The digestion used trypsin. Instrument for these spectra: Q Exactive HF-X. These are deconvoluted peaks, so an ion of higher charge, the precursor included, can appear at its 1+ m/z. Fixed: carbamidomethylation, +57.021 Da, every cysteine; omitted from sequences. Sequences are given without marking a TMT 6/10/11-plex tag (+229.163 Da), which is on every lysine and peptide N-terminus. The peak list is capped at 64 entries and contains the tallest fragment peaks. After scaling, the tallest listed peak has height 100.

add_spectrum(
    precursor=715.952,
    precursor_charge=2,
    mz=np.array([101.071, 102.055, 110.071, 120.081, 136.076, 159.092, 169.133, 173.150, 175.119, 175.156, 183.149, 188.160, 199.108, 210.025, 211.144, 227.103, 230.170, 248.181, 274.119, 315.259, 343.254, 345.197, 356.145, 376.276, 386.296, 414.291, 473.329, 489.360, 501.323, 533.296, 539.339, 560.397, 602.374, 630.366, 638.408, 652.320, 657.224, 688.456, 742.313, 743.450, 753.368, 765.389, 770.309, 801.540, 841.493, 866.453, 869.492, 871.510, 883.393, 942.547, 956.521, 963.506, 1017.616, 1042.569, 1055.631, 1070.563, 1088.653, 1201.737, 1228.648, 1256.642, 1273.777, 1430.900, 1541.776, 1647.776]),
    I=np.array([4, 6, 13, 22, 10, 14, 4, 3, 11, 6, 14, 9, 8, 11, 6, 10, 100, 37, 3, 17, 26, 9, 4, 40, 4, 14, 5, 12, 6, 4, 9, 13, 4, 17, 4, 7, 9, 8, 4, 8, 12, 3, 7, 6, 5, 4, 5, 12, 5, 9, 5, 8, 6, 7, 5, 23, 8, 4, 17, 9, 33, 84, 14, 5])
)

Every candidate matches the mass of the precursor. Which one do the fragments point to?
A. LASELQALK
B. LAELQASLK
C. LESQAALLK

The answer is A.

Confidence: confident
Annotation: 101.071: imm Q, 102.055: imm E, 230.170: whole tag, 315.259: a1, 343.254: b1, 376.276: y1, 386.296: a2, 414.291: b2, 473.329: a3, 489.360: y2, 501.323: b3, 560.397: y3, 602.374: a4, 630.366: b4, 688.456: y4, 743.450: b5, 801.540: y5, 871.510: b6, 942.547: b7, 1017.616: y7, 1055.631: b8, 1088.653: y8, 1430.900: precursor